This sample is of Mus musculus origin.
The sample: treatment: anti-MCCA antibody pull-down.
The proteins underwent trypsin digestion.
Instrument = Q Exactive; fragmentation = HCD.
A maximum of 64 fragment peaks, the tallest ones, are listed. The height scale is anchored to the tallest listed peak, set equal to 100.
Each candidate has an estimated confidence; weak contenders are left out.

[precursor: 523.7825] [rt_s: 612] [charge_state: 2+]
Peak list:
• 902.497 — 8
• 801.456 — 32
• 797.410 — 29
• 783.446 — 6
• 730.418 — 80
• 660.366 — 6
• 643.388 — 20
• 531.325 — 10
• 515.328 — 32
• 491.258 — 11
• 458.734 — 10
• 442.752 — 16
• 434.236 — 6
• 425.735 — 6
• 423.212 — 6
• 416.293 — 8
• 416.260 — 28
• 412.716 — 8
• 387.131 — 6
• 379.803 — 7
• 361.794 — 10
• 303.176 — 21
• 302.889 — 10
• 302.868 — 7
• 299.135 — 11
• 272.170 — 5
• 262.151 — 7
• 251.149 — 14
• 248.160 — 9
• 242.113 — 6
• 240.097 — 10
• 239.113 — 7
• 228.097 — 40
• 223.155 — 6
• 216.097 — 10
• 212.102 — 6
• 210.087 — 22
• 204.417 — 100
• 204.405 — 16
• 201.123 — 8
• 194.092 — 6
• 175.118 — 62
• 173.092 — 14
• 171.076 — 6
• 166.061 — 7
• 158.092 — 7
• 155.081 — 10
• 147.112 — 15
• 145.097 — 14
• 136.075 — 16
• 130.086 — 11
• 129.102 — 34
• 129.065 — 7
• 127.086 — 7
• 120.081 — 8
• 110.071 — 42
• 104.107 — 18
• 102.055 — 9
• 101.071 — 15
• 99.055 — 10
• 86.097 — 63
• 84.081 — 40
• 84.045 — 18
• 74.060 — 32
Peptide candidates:
  GSTASQVLQR	firm
Modifications: none; Molecular formula: C42H75N15O16; Calculated mass: 1045.5516 Da; Bonds covered: 8 of 9; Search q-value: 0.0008; Protein: Solute carrier family 25 member 3 (Slc25a3, Q8VEM8); Protein positions: 291-300; Measured neutral mass: 1045.550 Da
Ion assignments: 74.060 (imm(T)); 84.045 (imm(Q-17)); 86.097 (imm(L/I)); 101.071 (imm(Q)); 158.092 (y1-17); 175.118 (y1); 228.097 (b3-18); 299.135 (b4-18); 303.176 (y2); 416.260 (y3); 442.752 (y8-18^2); 515.328 (y4); 643.388 (y5); 730.418 (y6); 783.446 (y7-18); 801.456 (y7); 902.497 (y8)